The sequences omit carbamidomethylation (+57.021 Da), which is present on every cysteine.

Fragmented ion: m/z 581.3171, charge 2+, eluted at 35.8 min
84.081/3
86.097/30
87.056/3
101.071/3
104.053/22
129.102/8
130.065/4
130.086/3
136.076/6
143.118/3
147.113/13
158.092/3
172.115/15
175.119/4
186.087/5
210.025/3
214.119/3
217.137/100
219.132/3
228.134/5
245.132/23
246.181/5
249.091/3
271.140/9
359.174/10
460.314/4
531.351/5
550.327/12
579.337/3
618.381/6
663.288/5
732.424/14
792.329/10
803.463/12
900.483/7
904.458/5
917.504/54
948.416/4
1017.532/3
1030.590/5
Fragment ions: [(147.113, "y1"), (246.181, "y2"), (460.314, "y4"), (531.351, "y5"), (618.381, "y6"), (732.424, "y7"), (803.463, "y8"), (917.504, "y9"), (1030.590, "y10"), (245.132, "b2"), (359.174, "b3"), (129.102, "y1-H2O"), (130.086, "y1-NH3"), (900.483, "y9-NH3"), (217.137, "a2"), (158.092, "int NA-CO"), (186.087, "int NA"), (228.134, "int IN"), (84.081, "immonium K-NH3"), (86.097, "immonium L/I"), (87.056, "immonium N"), (104.053, "immonium M")]
Best candidate: MINANSATIVK
ID confidence: 0.99
Other candidates: none in contention
Mods: none
Chemical formula: C49H88N14O16S
Calculated mass: 1160.6223 Da
Precursor mass error: -2.3 ppm
Share of listed intensity explained: 78%
Protein match: Allophycocyanin subunit beta-18 (apcF, P74551)
Position in protein: 43-53
Species: Synechocystis sp.
Neutral mass: 1160.620 Da
Specificity: one end was not made by the enzyme

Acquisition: organism=Synechocystis sp. PCC 6803 substr. GT-S. The sample: treatment: BS3 chemical cross-linking. Protease: trypsin. Instrument: Q Exactive HF.